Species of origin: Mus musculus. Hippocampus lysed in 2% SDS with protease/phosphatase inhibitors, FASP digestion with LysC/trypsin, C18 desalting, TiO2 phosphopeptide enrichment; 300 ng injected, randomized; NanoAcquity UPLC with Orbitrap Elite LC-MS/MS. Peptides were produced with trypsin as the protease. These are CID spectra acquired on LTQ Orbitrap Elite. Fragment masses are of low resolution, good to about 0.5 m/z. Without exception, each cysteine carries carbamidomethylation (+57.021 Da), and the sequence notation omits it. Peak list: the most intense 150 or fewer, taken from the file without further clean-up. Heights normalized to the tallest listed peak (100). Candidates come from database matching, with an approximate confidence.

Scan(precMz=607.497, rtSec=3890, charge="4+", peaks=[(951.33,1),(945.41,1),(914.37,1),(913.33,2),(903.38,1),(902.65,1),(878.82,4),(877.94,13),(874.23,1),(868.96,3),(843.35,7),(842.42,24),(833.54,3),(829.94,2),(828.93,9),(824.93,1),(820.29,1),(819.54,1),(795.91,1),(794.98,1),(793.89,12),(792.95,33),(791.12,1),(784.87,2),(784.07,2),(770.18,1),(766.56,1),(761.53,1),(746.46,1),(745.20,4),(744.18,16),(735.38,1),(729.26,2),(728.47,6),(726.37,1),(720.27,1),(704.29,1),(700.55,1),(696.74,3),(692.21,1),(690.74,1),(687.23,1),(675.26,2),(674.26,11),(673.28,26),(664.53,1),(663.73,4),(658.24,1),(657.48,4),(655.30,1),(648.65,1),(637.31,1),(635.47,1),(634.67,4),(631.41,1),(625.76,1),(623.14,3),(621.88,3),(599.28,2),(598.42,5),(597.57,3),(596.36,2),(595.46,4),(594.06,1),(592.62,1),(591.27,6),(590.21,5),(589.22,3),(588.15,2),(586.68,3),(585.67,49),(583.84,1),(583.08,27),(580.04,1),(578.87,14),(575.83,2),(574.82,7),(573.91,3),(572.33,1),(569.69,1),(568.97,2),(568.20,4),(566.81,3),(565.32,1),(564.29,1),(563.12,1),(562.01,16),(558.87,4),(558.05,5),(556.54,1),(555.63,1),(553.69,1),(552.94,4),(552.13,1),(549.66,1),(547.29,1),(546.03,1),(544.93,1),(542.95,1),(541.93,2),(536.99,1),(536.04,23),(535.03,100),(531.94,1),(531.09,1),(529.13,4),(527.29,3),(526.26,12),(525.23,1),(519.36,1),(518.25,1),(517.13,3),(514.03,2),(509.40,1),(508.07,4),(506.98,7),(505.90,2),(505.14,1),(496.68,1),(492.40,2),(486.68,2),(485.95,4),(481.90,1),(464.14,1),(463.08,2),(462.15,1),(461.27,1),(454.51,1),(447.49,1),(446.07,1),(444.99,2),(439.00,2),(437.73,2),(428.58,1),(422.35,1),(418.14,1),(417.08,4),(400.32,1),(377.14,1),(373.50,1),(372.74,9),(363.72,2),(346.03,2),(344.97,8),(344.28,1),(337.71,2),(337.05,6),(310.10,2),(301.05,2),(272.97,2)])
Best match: DGS[Phospho]PDAPAT[Phospho]PEKEEVAFSEYK
P(correct): 99%
Mods: phosphorylation on S3 and phosphorylation on T9 | Molecular formula: C99H149N23O44P2 | Bonds covered: 6 of 20 | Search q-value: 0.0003 | Source protein: Microtubule-associated protein 2 (Map2, P20357) | Location: 1350-1370 | Taxon: Mus musculus | Measured neutral mass: 2425.959 Da
Interpreted peaks: 526.26 [y4], 673.28 [y5], 744.18 [y6], 372.74 [y6²⁺], 623.14 [b6], 535.03 [b10²⁺], 792.95 [b14²⁺], 842.42 [b15²⁺], 877.94 [b16²⁺], 828.93 [b16-H3PO4²⁺], 583.08 [precursor-H3PO4⁴⁺], 527.29 [y4+i], 674.26 [y5+i], 745.20 [y6+i]